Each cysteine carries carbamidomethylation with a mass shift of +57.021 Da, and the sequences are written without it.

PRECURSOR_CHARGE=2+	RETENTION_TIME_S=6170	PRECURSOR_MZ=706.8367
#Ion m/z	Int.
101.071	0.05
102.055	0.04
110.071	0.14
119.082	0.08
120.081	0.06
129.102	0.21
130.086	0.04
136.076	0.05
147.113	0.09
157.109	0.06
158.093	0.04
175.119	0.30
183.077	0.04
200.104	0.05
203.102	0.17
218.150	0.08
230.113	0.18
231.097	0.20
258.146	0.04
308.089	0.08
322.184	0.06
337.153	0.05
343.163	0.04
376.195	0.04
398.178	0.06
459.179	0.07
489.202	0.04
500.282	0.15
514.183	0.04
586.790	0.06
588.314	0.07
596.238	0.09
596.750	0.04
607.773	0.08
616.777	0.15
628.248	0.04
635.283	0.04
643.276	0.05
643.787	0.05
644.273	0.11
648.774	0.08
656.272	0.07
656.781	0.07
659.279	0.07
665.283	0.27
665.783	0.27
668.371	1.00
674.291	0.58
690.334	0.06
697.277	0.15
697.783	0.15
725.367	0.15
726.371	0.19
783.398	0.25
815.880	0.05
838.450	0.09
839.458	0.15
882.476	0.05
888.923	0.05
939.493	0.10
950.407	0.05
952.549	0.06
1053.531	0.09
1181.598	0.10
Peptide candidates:
1. TEENGVDPAPVER	99%
PTMs: none | Molecular formula: C58H93N17O24 | Monoisotopic mass: 1411.6579 Da | Error: +0.6 ppm | Bond coverage: 7 of 12 | Species: Danio rerio | Residues the ladder does not order: T1-E2, G5-V6, P8-A9, P10-E12
Marked peaks:
mz,ion
102.055,E immonium
157.109,y1-H2O
158.093,y1-NH3
175.119,y1
203.102,a2
231.097,b2
500.282,y4
668.371,y6
783.398,y7
939.493,y9
1053.531,y10

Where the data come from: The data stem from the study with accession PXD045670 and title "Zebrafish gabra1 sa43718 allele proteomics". The sample originates from Danio rerio. The sample: material: whole brain homogenate. The proteins were cleaved with trypsin. Source instrument: Q Exactive.